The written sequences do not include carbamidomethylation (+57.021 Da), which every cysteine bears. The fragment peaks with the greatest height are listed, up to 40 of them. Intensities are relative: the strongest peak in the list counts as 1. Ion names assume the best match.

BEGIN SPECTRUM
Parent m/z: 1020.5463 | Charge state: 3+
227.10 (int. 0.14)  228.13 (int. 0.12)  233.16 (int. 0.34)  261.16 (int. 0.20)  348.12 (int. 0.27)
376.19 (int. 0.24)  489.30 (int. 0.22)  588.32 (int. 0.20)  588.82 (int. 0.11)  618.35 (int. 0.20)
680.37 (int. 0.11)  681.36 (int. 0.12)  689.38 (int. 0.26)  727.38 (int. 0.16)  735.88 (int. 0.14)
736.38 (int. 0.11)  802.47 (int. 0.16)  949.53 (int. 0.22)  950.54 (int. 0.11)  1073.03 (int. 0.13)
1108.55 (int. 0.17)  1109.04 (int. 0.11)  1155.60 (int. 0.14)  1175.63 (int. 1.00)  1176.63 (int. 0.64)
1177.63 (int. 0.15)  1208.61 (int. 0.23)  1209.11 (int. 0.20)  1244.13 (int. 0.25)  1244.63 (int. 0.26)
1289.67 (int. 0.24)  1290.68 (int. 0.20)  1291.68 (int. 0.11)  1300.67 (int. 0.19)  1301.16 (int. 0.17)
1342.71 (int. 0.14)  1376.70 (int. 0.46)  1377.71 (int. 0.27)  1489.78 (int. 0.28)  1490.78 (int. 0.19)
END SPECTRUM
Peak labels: none made
Ranking: none found
Neutral mass: 3058.617 Da

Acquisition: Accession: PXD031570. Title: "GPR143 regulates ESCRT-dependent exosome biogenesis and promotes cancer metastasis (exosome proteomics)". Sample source (organism): Homo sapiens. Conditions of this sample: strain: MCF7; material: exosomes. The experiment used Q Exactive as its mass spectrometer. Low-resolution MS/MS; allow 0.5 m/z on fragment masses.